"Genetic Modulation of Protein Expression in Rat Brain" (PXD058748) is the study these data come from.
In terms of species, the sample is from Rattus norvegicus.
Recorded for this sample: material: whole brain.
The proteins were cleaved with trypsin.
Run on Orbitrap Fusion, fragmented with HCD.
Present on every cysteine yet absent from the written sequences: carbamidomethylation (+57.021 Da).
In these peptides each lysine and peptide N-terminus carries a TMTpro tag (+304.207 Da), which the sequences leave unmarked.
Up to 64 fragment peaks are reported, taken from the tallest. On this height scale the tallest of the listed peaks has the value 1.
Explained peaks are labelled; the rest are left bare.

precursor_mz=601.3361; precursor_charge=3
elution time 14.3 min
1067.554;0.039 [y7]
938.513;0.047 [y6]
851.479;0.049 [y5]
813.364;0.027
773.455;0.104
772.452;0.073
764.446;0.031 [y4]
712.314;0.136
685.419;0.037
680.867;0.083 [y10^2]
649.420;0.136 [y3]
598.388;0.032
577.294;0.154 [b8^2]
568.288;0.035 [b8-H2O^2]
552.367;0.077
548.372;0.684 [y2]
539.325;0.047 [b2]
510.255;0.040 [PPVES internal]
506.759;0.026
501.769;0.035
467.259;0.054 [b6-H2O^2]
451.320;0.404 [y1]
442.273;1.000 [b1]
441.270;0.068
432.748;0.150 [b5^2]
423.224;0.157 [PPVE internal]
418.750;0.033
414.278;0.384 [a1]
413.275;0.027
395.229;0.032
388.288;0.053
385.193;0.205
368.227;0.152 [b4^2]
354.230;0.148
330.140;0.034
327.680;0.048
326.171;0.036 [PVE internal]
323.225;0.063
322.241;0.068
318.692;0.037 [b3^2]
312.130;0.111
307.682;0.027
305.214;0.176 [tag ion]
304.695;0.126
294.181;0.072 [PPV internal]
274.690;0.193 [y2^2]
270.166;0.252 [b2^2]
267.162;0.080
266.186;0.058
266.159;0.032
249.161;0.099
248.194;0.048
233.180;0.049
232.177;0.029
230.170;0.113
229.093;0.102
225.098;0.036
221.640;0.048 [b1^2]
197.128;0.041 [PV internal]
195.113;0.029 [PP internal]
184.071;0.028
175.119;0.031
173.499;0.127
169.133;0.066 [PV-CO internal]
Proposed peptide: HPPVESSDTPK, very strong
Modified residues: only the fixed ones
Elemental formula: C67[13C]14H130N16[15N]4O25
Precursor mass error: -0.1 ppm
Bond coverage: 10 of 10
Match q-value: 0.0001
Measured neutral mass: 1800.986 Da
Residues the ladder does not order: none